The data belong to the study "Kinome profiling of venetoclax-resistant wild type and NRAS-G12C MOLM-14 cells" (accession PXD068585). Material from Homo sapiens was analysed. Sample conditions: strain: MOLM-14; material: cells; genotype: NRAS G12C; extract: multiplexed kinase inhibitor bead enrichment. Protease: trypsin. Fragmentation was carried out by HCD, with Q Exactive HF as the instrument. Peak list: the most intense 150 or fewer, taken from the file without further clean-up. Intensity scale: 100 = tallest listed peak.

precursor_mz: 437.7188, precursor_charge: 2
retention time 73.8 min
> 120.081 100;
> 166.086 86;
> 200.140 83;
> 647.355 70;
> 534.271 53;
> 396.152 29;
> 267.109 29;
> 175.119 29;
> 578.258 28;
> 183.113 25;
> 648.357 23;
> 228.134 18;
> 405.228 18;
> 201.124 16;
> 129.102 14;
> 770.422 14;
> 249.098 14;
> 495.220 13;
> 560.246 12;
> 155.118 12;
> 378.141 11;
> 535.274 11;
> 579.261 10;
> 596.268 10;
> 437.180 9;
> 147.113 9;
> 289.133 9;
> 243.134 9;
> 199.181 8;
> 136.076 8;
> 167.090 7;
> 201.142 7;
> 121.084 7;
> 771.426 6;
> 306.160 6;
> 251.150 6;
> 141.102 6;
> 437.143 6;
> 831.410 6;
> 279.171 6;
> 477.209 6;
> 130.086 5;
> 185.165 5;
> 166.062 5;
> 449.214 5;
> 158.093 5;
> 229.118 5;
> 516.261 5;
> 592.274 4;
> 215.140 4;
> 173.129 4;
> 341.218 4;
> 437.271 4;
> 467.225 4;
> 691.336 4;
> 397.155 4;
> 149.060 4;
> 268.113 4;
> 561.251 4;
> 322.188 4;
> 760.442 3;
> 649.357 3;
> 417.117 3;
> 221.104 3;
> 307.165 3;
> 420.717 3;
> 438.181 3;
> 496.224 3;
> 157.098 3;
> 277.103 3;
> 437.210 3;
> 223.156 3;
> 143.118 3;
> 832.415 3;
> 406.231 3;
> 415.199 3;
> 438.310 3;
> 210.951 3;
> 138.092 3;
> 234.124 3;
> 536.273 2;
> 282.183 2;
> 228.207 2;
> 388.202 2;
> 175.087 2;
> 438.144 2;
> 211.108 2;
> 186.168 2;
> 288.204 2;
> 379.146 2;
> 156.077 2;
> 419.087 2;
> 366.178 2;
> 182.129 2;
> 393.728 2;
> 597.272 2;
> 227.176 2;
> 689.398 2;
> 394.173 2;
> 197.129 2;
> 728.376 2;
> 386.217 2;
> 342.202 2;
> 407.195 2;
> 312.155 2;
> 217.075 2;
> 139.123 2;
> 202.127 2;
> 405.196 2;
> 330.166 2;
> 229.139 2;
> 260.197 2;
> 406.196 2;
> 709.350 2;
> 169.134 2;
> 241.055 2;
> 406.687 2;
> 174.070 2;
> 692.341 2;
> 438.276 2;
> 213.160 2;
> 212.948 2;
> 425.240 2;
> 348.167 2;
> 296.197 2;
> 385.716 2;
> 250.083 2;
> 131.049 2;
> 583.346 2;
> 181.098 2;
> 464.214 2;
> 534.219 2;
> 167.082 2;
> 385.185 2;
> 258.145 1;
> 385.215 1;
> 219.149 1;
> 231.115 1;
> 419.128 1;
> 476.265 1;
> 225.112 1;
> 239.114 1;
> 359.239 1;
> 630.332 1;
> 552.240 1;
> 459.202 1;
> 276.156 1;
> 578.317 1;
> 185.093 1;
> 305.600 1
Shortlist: {"EHEVTIF": 0.95}
PTMs: none | Elemental formula: C40H59N9O13 | Theoretical neutral mass: 873.4232 Da | Precursor mass error: -0.2 ppm | Share of listed intensity explained: 35% | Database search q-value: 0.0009 | Measured neutral mass: 873.423 Da | Termini: one end was not made by the enzyme
Assignments: Imm-F 120.081, Imm-F+i 121.084, y1 166.086, y1+i 167.090, a2 239.114, b2-H2O 249.098, b2 267.109, b2+i 268.113, y2 279.171, EVT-H2O internal 312.155, EVT internal 330.166, HEV-H2O internal 348.167, HEV internal 366.178, b3-H2O 378.141, b3-H2O+i 379.146, b3 396.152, b3+i 397.155, a4 467.225, b4-H2O 477.209, b4 495.220, b4+i 496.224, b5-H2O 578.258, b5-H2O+i 579.261, b5 596.268, b5+i 597.272, b6-H2O 691.336, b6-H2O+i 692.341, b6 709.350